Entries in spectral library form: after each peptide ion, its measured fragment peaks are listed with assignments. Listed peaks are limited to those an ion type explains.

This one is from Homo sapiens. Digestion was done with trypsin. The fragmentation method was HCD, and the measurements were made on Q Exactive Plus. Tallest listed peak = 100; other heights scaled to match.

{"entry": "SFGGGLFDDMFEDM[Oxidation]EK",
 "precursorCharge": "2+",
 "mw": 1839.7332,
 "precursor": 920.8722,
 "peakList": [[120.081,93.0,"immonium F"],[129.103,26.0,"y1-H2O"],[130.086,14.6,"y1-NH3"],[147.113,19.3,"y1"],[172.072,15.2,"internal GGG"],[207.113,100.0,"a2"],[235.107,25.4,"b2"],[258.145,16.4,"y2-H2O"],[388.161,29.4,"b5-H2O"],[406.170,6.8,"b5"],[423.191,26.2,"y3"],[501.246,14.8,"b6-H2O"],[538.218,16.9,"y4"],[667.255,18.3,"y5"],[750.327,16.0,"y6-CH4SO"],[814.330,32.8,"y6"],[881.372,8.7,"y7-CH4SO"],[945.370,28.6,"y7"],[996.402,14.6,"y8-CH4SO"],[1060.390,20.4,"y8"],[1111.423,37.0,"y9-CH4SO"],[1175.421,51.6,"y9"],[1258.487,45.5,"y10-CH4SO"],[1322.495,44.7,"y10"]]}
Conf.: confident

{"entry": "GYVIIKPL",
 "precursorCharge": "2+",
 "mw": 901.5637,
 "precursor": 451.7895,
 "peakList": [[136.076,50.2,"immonium Y"],[185.165,21.1,"internal VI-CO"],[193.097,100.0,"a2"],[199.181,8.7,"internal II-CO"],[213.160,20.1,"internal VI"],[221.092,42.4,"b2"],[226.155,1.7,"internal KP"],[227.176,5.6,"internal II"],[229.155,68.4,"y2"],[242.186,26.1,"internal IK"],[320.161,14.9,"b3"],[326.245,5.1,"internal VII"],[339.238,3.0,"y3-H2O"],[355.269,3.8,"internal IIK"],[357.250,20.2,"y3"],[454.337,1.3,"internal VIIK"],[470.334,10.0,"y4"],[583.422,7.3,"y5"],[682.487,5.7,"y6"]]}
Conf.: confident

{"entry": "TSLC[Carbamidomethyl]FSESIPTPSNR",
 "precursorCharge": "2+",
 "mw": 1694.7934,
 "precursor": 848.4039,
 "peakList": [[120.081,4.9,"immonium F"],[133.043,8.4,"immonium C(cam)"],[161.092,2.2,"a2"],[171.076,3.3,"b2-H2O"],[175.119,7.6,"y1"],[189.087,5.4,"b2"],[199.108,1.4,"internal PT"],[201.122,2.1,"internal SL"],[274.122,5.4,"internal LC[Carbamidomethyl]"],[280.111,4.6,"internal C[Carbamidomethyl]F-CO"],[284.160,11.7,"b3-H2O"],[289.160,1.3,"y2"],[302.170,4.4,"b3"],[308.105,6.2,"internal C[Carbamidomethyl]F"],[395.138,2.4,"internal C[Carbamidomethyl]FS"],[434.209,2.1,"a4"],[456.221,4.7,"y4-NH3"],[462.203,4.3,"b4"],[473.246,26.6,"y4"],[524.180,1.5,"internal C[Carbamidomethyl]FSE"],[574.292,3.1,"y5"],[591.260,2.6,"b5-H2O"],[653.336,6.0,"y6-H2O"],[654.321,4.2,"y6-NH3"],[671.346,100.0,"y6"],[784.430,11.5,"y7"],[871.461,19.1,"y8"],[894.364,2.8,"b8-H2O"],[1000.505,11.7,"y9"],[1087.537,29.5,"y10"],[1234.604,17.2,"y11"],[1394.642,9.3,"y12"]]}
Conf.: confident